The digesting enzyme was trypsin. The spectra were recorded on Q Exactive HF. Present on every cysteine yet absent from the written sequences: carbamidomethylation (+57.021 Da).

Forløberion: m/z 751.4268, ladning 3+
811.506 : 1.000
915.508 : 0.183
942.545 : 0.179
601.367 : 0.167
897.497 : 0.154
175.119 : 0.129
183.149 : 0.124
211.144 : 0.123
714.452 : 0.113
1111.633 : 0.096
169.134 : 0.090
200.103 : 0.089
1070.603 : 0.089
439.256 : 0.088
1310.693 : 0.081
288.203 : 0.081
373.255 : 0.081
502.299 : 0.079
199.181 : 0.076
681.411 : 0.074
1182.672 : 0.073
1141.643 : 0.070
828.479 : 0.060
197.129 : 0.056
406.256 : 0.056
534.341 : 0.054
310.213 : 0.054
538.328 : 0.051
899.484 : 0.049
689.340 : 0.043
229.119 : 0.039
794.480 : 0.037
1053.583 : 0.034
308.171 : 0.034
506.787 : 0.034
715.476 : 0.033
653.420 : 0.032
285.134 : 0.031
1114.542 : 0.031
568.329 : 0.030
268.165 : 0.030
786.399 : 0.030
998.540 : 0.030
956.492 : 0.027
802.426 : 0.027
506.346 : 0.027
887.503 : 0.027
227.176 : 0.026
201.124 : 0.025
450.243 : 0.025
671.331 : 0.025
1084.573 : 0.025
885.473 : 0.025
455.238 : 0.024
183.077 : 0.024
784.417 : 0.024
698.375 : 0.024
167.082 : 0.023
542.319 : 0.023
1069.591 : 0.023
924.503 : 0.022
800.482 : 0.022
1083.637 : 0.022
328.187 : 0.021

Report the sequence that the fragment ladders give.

In neutral form, the 3+ precursor at m/z 751.4268 has a mass of 2251.259 Da.

y ions, from the C-terminus, starting at water plus a proton (19.018):
y1 175.119: +156.101 = R
y3 373.255: +198.136 = maybe V + V
y4 502.299: +129.044 = E
y5 601.367: +99.068 = V
y6 714.452: +113.085 = L/I
y7 811.506: +97.054 = P
y8 942.545: +131.039 = M
y9 1070.603: +128.058 = Q
y10 1141.643: +71.040 = A
Difference between MH+ and the last y ion: 1110.62 = an open gap

Reading from the N-terminal end, the b series starts at a proton (1.007):
b2 227.176: +226.169 = maybe L/I + L/I
b? 534.341: +307.165 = an open gap
b? 681.411: +147.070 = F
b? 828.479: +147.068 = F
b? 915.508: +87.029 = S
b? 1111.633: +196.125 = a gap (could be P + V, in either order)
b? 1182.672: +71.039 = A

The steps fix [gap 226.169][gap 307.165]FFS[gap 196.125]AQMPLVE[gap 198.136]R, where a mass stands for residues that they leave open. Read L as L or I.

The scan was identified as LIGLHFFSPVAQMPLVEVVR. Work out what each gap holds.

226.169 = LI (calculated 226.168)
307.165 = GLH (calculated 307.164)
196.125 = PV (calculated 196.121)
198.136 = VV (calculated 198.137)
Peptide mass: 2251.255 Da (calculated).

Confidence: 0.99
Annotated peaks:
- int PV-CO, 169.134
- y1, 175.119
- int PL-CO, 183.149
- int PV, 197.129
- a2, 199.181
- int AQ, 200.103
- int VE-CO, 201.124
- int PL, 211.144
- b2, 227.176
- int VE, 229.119
- int PVA, 268.165
- int HF, 285.134
- int GLH, 308.171
- int PLV, 310.213
- int VEV, 328.187
- y3, 373.255
- y7^2, 406.256
- int PLVE, 439.256
- int GLHF, 455.238
- y4, 502.299
- a5, 506.346
- b9^2, 506.787
- b5, 534.341
- int PLVEV, 538.328
- y5, 601.367
- b6, 681.411
- y6, 714.452
- y7-NH3, 794.480
- a7, 800.482
- y7, 811.506
- b7, 828.479
- b8-H2O, 897.497
- b8, 915.508
- y8, 942.545
- y9-NH3, 1053.583
- y9, 1070.603
- a10, 1083.637
- b10, 1111.633
- y10, 1141.643
- b11, 1182.672